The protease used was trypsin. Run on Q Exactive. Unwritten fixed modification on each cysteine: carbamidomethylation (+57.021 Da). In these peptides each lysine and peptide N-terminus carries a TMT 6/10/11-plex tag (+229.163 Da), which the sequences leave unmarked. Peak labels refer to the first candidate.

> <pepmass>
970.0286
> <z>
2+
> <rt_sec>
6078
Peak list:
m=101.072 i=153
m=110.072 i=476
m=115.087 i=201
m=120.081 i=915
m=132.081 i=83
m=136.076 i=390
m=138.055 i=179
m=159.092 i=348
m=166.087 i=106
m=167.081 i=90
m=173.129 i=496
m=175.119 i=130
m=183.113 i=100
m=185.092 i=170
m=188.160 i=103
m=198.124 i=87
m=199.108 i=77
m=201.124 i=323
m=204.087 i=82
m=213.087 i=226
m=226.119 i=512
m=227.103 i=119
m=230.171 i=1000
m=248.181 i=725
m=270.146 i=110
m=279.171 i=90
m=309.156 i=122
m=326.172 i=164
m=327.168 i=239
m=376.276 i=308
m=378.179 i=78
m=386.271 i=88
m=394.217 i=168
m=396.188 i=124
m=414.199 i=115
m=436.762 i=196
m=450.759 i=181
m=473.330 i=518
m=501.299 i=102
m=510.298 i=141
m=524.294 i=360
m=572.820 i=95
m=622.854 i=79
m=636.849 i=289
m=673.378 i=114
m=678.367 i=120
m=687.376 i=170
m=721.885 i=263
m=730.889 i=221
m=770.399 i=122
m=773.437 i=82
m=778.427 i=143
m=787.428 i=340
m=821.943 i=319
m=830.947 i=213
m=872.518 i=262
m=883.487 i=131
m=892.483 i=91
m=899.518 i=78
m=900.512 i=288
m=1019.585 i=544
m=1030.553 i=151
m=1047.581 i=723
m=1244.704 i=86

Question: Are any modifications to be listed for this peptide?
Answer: No, none.

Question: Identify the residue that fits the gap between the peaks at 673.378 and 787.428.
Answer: The separation is 114.050, consistent with asparagine (N) at residue mass 114.043.

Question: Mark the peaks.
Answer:
166.087: y1 +F
279.171: y2 +L
892.483: y8
386.271: b1 +R
501.299: b2 +D
673.378: b4 +TA
787.428: b5 +N
900.512: b6 +L
1047.581: b7 +F
524.294: b7++
572.820: b8++ +P
636.849: b9++ +Q
687.376: b10++ +T
730.889: b11++ +S
830.947: b13++ +LS
770.399: b5-NH3
883.487: b6-NH3
1030.553: b7-NH3
678.367: b10-H2O++
721.885: b11-H2O++
778.427: b12-H2O++
821.943: b13-H2O++
872.518: a6
1019.585: a7
309.156: internal PQT-H2O
327.168: internal PQT
414.199: internal PQTS
101.072: Q immonium
120.081: F immonium
230.171: tag ion

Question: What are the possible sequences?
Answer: RDTANLFPQTSLSLF - very strong, 99%

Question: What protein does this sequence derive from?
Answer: ferroxidase (CP, A0A3Q1NJB1), residues 667 to 681.

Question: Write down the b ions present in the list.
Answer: b1, b2, b4, b5, b6, b7, b8, b9, b10, b11 and b13.

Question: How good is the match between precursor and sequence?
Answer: Computed m/z 970.0280, giving +0.7 ppm error.